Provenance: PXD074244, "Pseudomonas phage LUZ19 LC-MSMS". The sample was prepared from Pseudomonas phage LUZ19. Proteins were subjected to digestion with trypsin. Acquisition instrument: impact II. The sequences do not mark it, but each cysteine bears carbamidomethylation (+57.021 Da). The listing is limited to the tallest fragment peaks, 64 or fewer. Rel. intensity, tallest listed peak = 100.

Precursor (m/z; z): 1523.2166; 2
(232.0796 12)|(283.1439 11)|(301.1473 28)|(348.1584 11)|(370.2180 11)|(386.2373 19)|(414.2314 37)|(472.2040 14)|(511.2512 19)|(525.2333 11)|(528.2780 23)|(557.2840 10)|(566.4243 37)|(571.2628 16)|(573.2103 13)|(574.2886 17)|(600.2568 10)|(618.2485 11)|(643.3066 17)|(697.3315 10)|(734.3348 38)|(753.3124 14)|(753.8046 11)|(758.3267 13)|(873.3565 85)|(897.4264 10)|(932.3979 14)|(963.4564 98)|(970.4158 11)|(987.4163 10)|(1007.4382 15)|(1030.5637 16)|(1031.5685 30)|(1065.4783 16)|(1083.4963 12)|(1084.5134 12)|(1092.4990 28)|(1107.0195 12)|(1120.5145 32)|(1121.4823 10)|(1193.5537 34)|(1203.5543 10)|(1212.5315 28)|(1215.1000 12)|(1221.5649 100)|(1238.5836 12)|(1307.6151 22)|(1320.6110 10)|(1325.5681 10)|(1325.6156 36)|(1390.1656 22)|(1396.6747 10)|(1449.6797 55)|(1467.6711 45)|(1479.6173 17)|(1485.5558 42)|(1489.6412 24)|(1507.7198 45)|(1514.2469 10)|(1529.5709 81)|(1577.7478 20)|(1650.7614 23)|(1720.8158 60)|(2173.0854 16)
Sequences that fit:
1. SAAALNDDDPIEIAAQGSLTEPYEHAVTF (prob. 99%)
Modifications: none; Elemental formula: C133H201N33O49; Theoretical neutral mass: 3044.4251 Da; Precursor error: -2.1 ppm; Intensity explained: 51%; Backbone bonds with an ion: 17 of 28; Observed mass: 3044.419 Da; Specificity: one end was not made by the enzyme; Residues whose order the peaks leave open: S1-A4, Q16-L19, P22-E24, H25-V27, T28-F29
Fragment ions:
574.2886 y5
963.4564 y8
1092.4990 y9
1193.5537 y10
1720.8158 y16
2173.0854 y20
301.1473 b4
414.2314 b5
528.2780 b6
643.3066 b7
758.3267 b8
873.3565 b9
970.4158 b10
1083.4963 b11
1212.5315 b12
1325.6156 b13
1396.6747 b14
1467.6711 b15
1390.1656 b27^2
283.1439 b4-H2O
511.2512 b6-NH3
1065.4783 b11-H2O
1307.6151 b13-H2O
1449.6797 b15-H2O
1577.7478 b16-H2O
386.2373 a5
697.3315 internal-PYEHAV